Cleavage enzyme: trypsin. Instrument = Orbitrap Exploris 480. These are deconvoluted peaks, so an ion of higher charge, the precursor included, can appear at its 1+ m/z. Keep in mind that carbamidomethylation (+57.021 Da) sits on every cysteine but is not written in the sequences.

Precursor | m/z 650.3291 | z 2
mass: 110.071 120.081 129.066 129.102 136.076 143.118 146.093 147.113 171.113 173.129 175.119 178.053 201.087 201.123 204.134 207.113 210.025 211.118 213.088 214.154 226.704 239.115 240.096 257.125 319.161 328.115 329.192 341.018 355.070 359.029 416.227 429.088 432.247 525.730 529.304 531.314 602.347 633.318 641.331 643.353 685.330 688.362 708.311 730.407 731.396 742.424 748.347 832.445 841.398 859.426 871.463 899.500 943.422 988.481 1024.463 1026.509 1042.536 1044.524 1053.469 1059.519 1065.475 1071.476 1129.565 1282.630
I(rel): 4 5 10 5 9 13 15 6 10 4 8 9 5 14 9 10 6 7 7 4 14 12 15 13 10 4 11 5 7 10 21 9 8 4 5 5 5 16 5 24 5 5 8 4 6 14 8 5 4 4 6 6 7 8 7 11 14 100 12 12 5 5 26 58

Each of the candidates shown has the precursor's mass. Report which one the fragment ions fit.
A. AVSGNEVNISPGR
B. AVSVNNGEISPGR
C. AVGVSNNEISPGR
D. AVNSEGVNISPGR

The peptide is AVSGNEVNISPGR (A). Looking at matched b and y ions, we get 10 for A, 7 for B, 6 for C and 8 for D.

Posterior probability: 0.90
Peak labels: 143.118 [a(2)+], 171.113 [b(2)+], 175.119 [y(1)+], 329.192 [y(3)+], 416.227 [y(4)+], 529.304 [y(5)+], 641.331 [p-H2O++], 643.353 [y(6)+], 742.424 [y(7)+], 871.463 [y(8)+], 1042.536 [y(10)+], 1129.565 [y(11)+]